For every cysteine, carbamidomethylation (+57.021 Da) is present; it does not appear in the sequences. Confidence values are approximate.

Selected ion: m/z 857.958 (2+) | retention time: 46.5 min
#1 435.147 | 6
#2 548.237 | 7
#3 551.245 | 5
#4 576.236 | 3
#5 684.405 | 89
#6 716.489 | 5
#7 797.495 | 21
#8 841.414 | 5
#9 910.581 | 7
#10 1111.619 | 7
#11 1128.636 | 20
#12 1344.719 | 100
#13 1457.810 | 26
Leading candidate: EQISEW(+31.99)LIPLLEGR
Estimated confidence: tentative, 40%
Other contenders: none of these (tentative, 60%)
Interpreted peaks:
#1 435.147 | 6 <n/a>
#2 548.237 | 7 <int(ISEW(+31.99))>
#3 551.245 | 5 <n/a>
#4 576.236 | 3 <n/a>
#5 684.405 | 89 <y6>
#6 716.489 | 5 <n/a>
#7 797.495 | 21 <y7>
#8 841.414 | 5 <n/a>
#9 910.581 | 7 <y8>
#10 1111.619 | 7 <y9-17>
#11 1128.636 | 20 <y9>
#12 1344.719 | 100 <y11>
#13 1457.810 | 26 <y12>

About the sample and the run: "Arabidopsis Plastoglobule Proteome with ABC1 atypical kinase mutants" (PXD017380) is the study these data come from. The sample was sourced from Arabidopsis thaliana. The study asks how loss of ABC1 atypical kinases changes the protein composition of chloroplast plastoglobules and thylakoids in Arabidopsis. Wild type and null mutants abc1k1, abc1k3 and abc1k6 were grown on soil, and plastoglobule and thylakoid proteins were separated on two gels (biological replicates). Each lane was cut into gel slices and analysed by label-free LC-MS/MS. The sample: strain: Col-0; time: 2.5 weeks growth; medium: soil, 16 hour photoperiod. Proteolysis was carried out with trypsin. Acquired on Q Exactive.